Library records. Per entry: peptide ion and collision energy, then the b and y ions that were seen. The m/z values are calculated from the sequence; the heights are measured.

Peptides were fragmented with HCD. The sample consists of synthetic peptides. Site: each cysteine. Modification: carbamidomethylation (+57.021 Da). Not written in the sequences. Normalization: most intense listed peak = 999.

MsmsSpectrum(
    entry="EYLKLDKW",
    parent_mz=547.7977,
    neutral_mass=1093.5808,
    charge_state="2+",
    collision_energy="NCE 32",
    ms2={205.097: (973, "y1"), 293.113: (871, "b2"), 333.192: (435, "y2"), 345.203: (128, "y5 2+"), 401.745: (205, "y6 2+"), 445.753: (154, "b7 2+"), 448.219: (359, "y3"), 483.276: (435, "y7 2+"), 534.292: (154, "b4"), 561.303: (666, "y4"), 647.376: (256, "b5"), 689.398: (999, "y5"), 762.403: (333, "b6"), 802.482: (819, "y6"), 890.498: (461, "b7")}
)

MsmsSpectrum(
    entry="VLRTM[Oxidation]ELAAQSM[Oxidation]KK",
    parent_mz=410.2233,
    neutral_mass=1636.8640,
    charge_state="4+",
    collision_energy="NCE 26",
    ms2={147.113: (40, "y1"), 185.134: (20, "b3 2+"), 213.160: (30, "b2"), 275.208: (10, "y2"), 309.176: (20, "b5 2+"), 319.171: (20, "y5 2+"), 354.689: (90, "y6 2+"), 373.697: (40, "b6 2+"), 390.208: (180, "y7 2+"), 422.243: (20, "y3"), 430.239: (20, "b7 2+"), 446.750: (70, "y8 2+"), 465.758: (20, "b8 2+"), 475.911: (420, "y12 3+"), 509.275: (110, "y4"), 511.271: (40, "y9 2+"), 513.606: (999, "y13 3+"), 617.344: (10, "b5"), 637.334: (80, "y5"), 708.371: (100, "y6"), 746.387: (40, "b6"), 779.408: (90, "y7")}
)

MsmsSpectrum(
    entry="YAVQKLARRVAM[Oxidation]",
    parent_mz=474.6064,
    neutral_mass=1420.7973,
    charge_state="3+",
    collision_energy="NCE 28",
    ms2={166.053: (20, "y1"), 235.108: (340, "b2"), 334.176: (20, "b3"), 416.745: (30, "y7 2+"), 480.792: (120, "y8 2+"), 544.821: (370, "y9 2+"), 594.356: (999, "y10 2+"), 629.874: (659, "y11 2+")}
)

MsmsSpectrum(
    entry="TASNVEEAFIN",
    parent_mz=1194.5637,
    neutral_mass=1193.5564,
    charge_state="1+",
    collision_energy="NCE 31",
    ms2={173.092: (200, "b2"), 246.145: (110, "y2"), 374.167: (270, "b4"), 473.235: (949, "b5"), 602.278: (290, "b6"), 731.321: (430, "b7"), 802.358: (999, "b8"), 949.426: (599, "b9")}
)

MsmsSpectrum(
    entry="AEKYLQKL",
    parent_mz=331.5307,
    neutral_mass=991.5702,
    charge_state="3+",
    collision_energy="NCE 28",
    ms2={132.102: (330, "y1"), 201.087: (190, "b2"), 251.173: (10, "y4 2+"), 260.197: (999, "y2"), 329.182: (80, "b3"), 388.255: (529, "y3"), 396.753: (360, "y6 2+"), 461.274: (170, "y7 2+"), 492.245: (370, "b4"), 501.340: (380, "y4"), 605.329: (30, "b5"), 664.403: (639, "y5"), 792.498: (30, "y6")}
)

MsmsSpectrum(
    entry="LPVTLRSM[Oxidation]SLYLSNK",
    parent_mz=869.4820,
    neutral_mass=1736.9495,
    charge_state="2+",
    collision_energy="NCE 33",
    ms2={147.113: (333, "y1"), 211.144: (250, "b2"), 261.156: (721, "y2"), 348.188: (999, "y3"), 461.272: (389, "y4"), 501.276: (222, "b9 2+"), 557.818: (83, "b10 2+"), 624.335: (250, "y5"), 639.350: (194, "b11 2+"), 680.445: (194, "b6"), 714.879: (55, "y12 2+"), 812.940: (83, "y14 2+"), 1001.545: (111, "b9"), 1114.629: (361, "b10"), 1277.692: (333, "b11"), 1390.776: (194, "b12")}
)

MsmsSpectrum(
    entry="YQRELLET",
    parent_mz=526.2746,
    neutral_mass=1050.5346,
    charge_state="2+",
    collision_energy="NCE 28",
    ms2={120.066: (320, "y1"), 249.108: (70, "y2"), 292.129: (40, "b2"), 345.682: (90, "b5 2+"), 402.224: (150, "b6 2+"), 448.230: (40, "b3"), 466.745: (80, "b7 2+"), 577.273: (90, "b4"), 690.357: (470, "b5"), 760.420: (100, "y6"), 803.441: (999, "b6"), 888.479: (40, "y7"), 932.484: (549, "b7")}
)

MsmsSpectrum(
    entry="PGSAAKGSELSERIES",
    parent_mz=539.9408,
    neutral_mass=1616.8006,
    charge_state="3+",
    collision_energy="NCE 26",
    ms2={106.050: (100, "y1"), 155.081: (200, "b2"), 235.092: (20, "y2"), 242.114: (60, "b3"), 285.156: (30, "b7 2+"), 313.151: (50, "b4"), 328.672: (40, "b8 2+"), 348.177: (10, "y3"), 360.680: (30, "y6 2+"), 384.188: (150, "b5"), 393.193: (180, "b9 2+"), 417.222: (50, "y7 2+"), 449.735: (220, "b10 2+"), 493.251: (50, "b11 2+"), 504.278: (60, "y4"), 512.283: (60, "b6"), 557.772: (20, "b12 2+"), 569.304: (20, "b7"), 617.817: (50, "y11 2+"), 633.320: (120, "y5"), 635.823: (50, "b13 2+"), 653.336: (90, "y12 2+"), 656.336: (10, "b8"), 688.854: (100, "y13 2+"), 692.365: (70, "b14 2+"), 720.352: (440, "y6"), 732.370: (420, "y14 2+"), 756.886: (150, "b15 2+"), 760.881: (999, "y15 2+"), 785.379: (80, "b9"), 833.436: (140, "y7"), 898.463: (20, "b10"), 962.479: (40, "y8"), 1049.511: (20, "y9"), 1106.532: (70, "y10")}
)

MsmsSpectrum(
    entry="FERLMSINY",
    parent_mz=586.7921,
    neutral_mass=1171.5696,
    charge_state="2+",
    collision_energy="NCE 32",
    ms2={182.081: (609, "y1"), 277.118: (40, "b2"), 296.124: (380, "y2"), 339.176: (50, "b5 2+"), 382.692: (80, "b6 2+"), 433.219: (120, "b3"), 677.344: (350, "b5"), 764.376: (999, "b6"), 877.460: (759, "b7"), 896.466: (90, "y7"), 991.503: (699, "b8")}
)

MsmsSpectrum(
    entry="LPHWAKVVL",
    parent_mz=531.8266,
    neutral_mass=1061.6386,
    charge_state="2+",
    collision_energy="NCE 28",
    ms2={132.102: (100, "y1"), 211.144: (60, "b2"), 231.170: (190, "y2"), 348.203: (80, "b3"), 367.211: (20, "b6 2+"), 416.745: (130, "b7 2+"), 426.758: (999, "y7 2+"), 458.334: (20, "y4"), 466.279: (220, "b8 2+"), 475.285: (340, "y8 2+"), 529.371: (60, "y5"), 534.282: (20, "b4"), 605.319: (40, "b5"), 715.450: (120, "y6"), 733.414: (80, "b6"), 832.483: (130, "b7"), 852.509: (110, "y7"), 931.551: (40, "b8"), 949.562: (20, "y8")}
)

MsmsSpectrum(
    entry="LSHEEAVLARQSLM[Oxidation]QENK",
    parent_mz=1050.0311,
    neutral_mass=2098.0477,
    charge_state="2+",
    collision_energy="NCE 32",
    ms2={147.113: (83, "y1"), 261.156: (527, "y2"), 338.182: (611, "b3"), 390.198: (250, "y3"), 467.225: (555, "b4"), 518.257: (250, "y4"), 596.267: (611, "b5"), 661.347: (111, "b12 2+"), 665.292: (222, "y5"), 667.305: (833, "b6"), 717.889: (111, "b13 2+"), 766.373: (999, "b7"), 778.376: (111, "y6"), 791.406: (194, "b14 2+"), 816.922: (166, "y14 2+"), 855.436: (139, "b15 2+"), 865.408: (111, "y7"), 879.457: (500, "b8"), 919.957: (500, "b16 2+"), 949.973: (860, "y16 2+"), 950.494: (444, "b9"), 976.978: (250, "b17 2+"), 993.467: (416, "y8"), 1106.595: (305, "b10"), 1149.568: (250, "y9"), 1220.605: (389, "y10"), 1234.654: (166, "b11"), 1321.686: (305, "b12"), 1333.689: (416, "y11"), 1432.758: (305, "y12"), 1434.770: (638, "b13"), 1503.795: (333, "y13"), 1581.805: (250, "b14"), 1632.837: (250, "y14"), 1709.864: (111, "b15"), 1761.880: (139, "y15"), 1838.906: (139, "b16")}
)